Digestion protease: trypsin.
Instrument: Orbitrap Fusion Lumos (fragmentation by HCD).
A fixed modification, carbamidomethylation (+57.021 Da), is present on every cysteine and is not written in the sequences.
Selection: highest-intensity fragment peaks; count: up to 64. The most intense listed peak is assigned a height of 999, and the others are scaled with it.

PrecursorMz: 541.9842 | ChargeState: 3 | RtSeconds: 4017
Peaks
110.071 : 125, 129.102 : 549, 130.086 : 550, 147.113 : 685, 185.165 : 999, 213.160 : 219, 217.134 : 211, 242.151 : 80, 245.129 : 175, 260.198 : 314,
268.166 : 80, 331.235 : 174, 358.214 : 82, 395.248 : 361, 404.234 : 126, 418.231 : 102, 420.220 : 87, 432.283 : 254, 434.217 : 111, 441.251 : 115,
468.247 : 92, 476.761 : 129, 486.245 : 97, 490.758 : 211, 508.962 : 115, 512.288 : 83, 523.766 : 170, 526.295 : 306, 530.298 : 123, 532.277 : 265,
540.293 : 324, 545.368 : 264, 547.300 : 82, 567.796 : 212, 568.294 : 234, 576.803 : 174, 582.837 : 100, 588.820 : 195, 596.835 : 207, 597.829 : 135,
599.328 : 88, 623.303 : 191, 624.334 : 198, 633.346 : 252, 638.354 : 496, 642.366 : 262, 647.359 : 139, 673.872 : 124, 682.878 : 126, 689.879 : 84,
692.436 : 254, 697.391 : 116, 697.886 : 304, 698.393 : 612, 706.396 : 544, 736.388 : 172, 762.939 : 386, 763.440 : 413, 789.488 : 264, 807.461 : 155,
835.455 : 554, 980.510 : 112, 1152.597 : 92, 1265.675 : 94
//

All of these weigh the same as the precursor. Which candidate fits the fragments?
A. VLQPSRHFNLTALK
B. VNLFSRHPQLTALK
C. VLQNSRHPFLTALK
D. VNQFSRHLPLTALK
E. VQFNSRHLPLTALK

Answer: C
Looking at matched b and y ions, we get 13 for A, 10 for B, 19 for C, 10 for D and 10 for E.

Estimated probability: 99%
Matched peaks: 110.07 (imm. H); 129.10 (y1-H2O); 130.09 (y1-NH3); 147.11 (y1); 185.17 (a2); 213.16 (b2); 217.13 (internal PF-CO); 242.15 (internal LQ); 245.13 (internal PF); 260.20 (y2); 331.24 (y3); 358.21 (internal PFL); 395.25 (y7²⁺); 418.23 (b7²⁺); 432.28 (y4); 486.25 (internal QNSR); 508.96 (y13³⁺); 530.30 (internal PFLTA); 540.29 (b9²⁺); 545.37 (y5); 596.84 (b10²⁺); 638.35 (b11-H2O²⁺); 642.37 (y11²⁺); 647.36 (b11²⁺); 673.87 (b12-H2O²⁺); 682.88 (b12²⁺); 692.44 (y6); 697.39 (y12-H2O²⁺); 697.89 (y12-NH3²⁺); 698.39 (b6); 706.40 (y12²⁺); 762.94 (y13²⁺); 763.44 (y13²⁺ M+1); 789.49 (y7); 807.46 (a7); 835.46 (b7)